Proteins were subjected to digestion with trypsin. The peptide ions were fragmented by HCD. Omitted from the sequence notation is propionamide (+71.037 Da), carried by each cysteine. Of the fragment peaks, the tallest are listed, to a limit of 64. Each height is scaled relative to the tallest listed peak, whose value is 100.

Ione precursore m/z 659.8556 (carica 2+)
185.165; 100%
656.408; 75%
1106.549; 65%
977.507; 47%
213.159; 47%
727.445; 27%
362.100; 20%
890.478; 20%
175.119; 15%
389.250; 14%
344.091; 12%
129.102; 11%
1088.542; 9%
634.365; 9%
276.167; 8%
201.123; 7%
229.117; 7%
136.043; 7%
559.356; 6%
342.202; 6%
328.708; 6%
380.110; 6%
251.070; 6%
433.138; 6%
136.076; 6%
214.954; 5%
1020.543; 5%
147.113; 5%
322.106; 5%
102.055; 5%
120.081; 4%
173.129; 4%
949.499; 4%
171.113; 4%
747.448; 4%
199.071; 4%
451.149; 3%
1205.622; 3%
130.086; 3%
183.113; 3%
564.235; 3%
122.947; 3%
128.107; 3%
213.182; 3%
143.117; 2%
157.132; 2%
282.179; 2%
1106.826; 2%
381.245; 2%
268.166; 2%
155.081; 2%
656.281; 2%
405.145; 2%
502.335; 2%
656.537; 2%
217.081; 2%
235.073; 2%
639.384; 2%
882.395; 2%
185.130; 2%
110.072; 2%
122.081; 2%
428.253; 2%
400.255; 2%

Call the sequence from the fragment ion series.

Precursor m/z 659.8556, charge 2+, neutral mass 1317.697 Da.

y ladder as read from the C-terminus, with water plus a proton (19.018) as the base:
y1 175.119: +156.101 = R
y2 276.167: +101.048 = T
y3 389.250: +113.083 = L/I
y4 502.335: +113.085 = L/I
y5 559.356: +57.021 = G
y6 656.408: +97.052 = P
y7 727.445: +71.037 = A
y8 890.478: +163.033 = M(+31.99)
y9 977.507: +87.029 = S
y10 1106.549: +129.042 = E
y11 1205.622: +99.073 = V
The gap from the last y ion to the whole peptide (MH+) is 113.08, which corresponds to L/I

From the N-terminus, the b series, with one proton (1.007) as its origin:
b2 213.159: +212.152 = a gap consistent with L/I + V
b3 342.202: +129.043 = E

The peptide comes out as LVESM(diox)APGIITR, calculated mass 1317.696 Da. The masses do not tell L from I, so that choice is not read from the ladders.

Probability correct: 90%
What each peak is: imm E = 102.055 | int(GI-CO) = 143.117 | int(PG) = 155.081 | int(GI) = 171.113 | y1 = 175.119 | a2 = 185.165 | int(ES-H2O) = 199.071 | int(VE-CO) = 201.123 | b2 = 213.159 | int(ES) = 217.081 | int(VE) = 229.117 | int(M(diox)A) = 235.073 | int(SM(diox)) = 251.070 | int(PGI) = 268.166 | y2 = 276.167 | int(SM(diox)A) = 322.106 | y6²⁺ = 328.708 | b3 = 342.202 | int(ESM(diox)-H2O) = 362.100 | int(ESM(diox)) = 380.110 | y3 = 389.250 | int(ESM(diox)A) = 451.149 | y4 = 502.335 | y5 = 559.356 | y6-NH3 = 639.384 | y6 = 656.408 | y7 = 727.445 | y8 = 890.478 | y9 = 977.507 | y10-H2O = 1088.542 | y10 = 1106.549 | y11 = 1205.622